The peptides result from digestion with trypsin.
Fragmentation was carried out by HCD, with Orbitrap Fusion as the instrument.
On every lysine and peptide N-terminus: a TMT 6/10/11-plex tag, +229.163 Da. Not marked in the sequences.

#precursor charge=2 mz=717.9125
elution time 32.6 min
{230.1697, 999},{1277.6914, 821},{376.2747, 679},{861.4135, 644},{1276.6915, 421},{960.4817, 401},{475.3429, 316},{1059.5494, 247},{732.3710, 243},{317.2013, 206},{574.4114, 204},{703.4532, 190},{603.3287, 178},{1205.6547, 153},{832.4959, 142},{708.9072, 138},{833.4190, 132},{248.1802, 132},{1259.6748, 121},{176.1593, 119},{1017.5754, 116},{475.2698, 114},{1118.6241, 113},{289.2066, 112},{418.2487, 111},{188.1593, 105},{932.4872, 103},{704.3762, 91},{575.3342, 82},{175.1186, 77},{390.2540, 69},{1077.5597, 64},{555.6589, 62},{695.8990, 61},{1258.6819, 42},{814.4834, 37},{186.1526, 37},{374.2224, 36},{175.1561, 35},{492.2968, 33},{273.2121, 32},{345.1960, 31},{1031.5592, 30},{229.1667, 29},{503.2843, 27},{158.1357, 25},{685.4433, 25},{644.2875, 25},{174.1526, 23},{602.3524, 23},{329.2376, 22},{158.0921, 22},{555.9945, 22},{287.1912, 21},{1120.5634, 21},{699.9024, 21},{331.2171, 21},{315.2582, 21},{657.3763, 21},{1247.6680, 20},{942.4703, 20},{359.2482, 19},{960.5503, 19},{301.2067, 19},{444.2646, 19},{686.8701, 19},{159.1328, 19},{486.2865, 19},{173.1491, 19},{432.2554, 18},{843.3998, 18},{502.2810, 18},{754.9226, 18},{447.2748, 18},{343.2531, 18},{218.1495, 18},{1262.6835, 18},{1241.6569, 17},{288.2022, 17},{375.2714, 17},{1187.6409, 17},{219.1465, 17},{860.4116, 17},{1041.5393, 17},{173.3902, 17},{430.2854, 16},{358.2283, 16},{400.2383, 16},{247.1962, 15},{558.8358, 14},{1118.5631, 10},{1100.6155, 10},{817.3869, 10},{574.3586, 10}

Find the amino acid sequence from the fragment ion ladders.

The precursor, m/z 717.9125 with charge state 2+, has neutral mass 1433.810 Da.

Reading the y ions from the C-terminus, with water plus a proton (19.018) as the start:
y1 376.2747: +357.2569 = K(+229.16)
y2 475.3429: +99.0682 = V
y3 574.4114: +99.0685 = V
y4 703.4532: +129.0418 = E
y5 832.4959: +129.0427 = E
y6 960.5503: +128.0544 = Q
y7 1017.5754: +57.0251 = G
y8 1118.6241: +101.0487 = T
Subtract the last y ion from the whole peptide (MH+): 316.19 = S with the terminal +229.16

With a proton (1.007) as the starting point, the b ladder from the N-terminus reads:
b1 317.2013: +316.1940 = S with the terminal +229.16
b2 418.2487: +101.0474 = T
b3 475.2698: +57.0211 = G
b4 603.3287: +128.0589 = Q
b5 732.3710: +129.0423 = E
b6 861.4135: +129.0425 = E
b7 960.4817: +99.0682 = V
b8 1059.5494: +99.0677 = V
From the final b ion to the full peptide (MH+, water subtracted): 357.26 = K(+229.16)

The matching peptide is STGQEEVVK; 1433.813 Da is its calculated mass.

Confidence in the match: near certain
Labelled peaks:
230.1697,intact tag
376.2747,y1
861.4135,b6
960.4817,b7
475.3429,y2
1059.5494,b8
732.3710,b5
317.2013,b1
574.4114,y3
703.4532,y4
603.3287,b4
832.4959,y5
708.9072,prec-H2O^2+
833.4190,a6
1017.5754,y7
475.2698,b3
1118.6241,y8
289.2066,a1
418.2487,b2
932.4872,a7
704.3762,a5
575.3342,a4
390.2540,a2
814.4834,y5-H2O
1031.5592,a8
685.4433,y4-H2O
942.4703,b7-H2O
359.2482,y1-NH3
960.5503,y6
843.3998,b6-H2O
447.2748,a3
1041.5393,b8-H2O
400.2383,b2-H2O
1100.6155,y8-H2O